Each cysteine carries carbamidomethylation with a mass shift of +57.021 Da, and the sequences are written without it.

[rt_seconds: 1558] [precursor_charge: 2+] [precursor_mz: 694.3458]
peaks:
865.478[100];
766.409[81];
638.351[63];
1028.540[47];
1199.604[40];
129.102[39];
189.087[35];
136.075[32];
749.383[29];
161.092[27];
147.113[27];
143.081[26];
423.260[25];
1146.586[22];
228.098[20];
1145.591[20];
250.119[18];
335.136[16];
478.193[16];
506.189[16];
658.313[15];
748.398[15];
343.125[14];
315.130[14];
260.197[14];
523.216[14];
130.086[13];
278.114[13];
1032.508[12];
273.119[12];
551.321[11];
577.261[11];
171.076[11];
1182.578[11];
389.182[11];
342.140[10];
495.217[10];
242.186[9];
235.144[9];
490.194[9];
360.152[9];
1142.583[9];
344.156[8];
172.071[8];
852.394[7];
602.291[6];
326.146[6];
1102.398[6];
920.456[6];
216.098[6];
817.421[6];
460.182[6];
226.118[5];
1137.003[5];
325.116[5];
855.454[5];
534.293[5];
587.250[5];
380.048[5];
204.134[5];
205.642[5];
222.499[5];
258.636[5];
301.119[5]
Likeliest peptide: STGNYVQSQYIK 99%
Modified residues: none | Theoretical neutral mass: 1386.6779 Da | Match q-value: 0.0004 | Organism: Flavobacterium johnsoniae | Peptide ends: one end was not made by the enzyme
Identified fragments: y1 +K (147.113) | y2 +I (260.197) | y3 +Y (423.260) | y4 +Q (551.321) | y5 +S (638.351) | y6 +Q (766.409) | y7 +V (865.478) | y8 +Y (1028.540) | y9 +N (1142.583) | y10 +G (1199.604) | b2 +ST (189.087) | b4 +GN (360.152) | b5 +Y (523.216) | y1-H2O (129.102) | y1-NH3 (130.086) | y2-H2O (242.186) | y4-NH3 (534.293) | y6-H2O (748.398) | y6-NH3 (749.383) | y10-NH3 (1182.578) | b2-H2O (171.076) | b3-H2O (228.098) | b4-H2O (342.140) | b4-NH3 (343.125) | b5-NH3 (506.189) | a2 (161.092) | a5 (495.217) | internal GN (172.071) | internal QS (216.098) | internal NY-CO (250.119) | internal TGN (273.119) | internal NY (278.114) | internal QSQ-H2O (326.146) | internal GNY (335.136) | internal QSQ (344.156) | immonium Y (136.075)

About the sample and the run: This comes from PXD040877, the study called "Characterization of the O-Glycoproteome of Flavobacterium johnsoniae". The biological material was derived from Flavobacterium johnsoniae UW101. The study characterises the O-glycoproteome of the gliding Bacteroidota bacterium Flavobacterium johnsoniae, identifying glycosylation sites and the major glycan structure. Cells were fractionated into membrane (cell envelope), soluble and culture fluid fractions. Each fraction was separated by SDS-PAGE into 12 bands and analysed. Sample conditions: strain: UW101; extract: SDS-PAGE gel bands, trypsin digest. Proteolysis: trypsin. Note that the instrument was Orbitrap Fusion Lumos.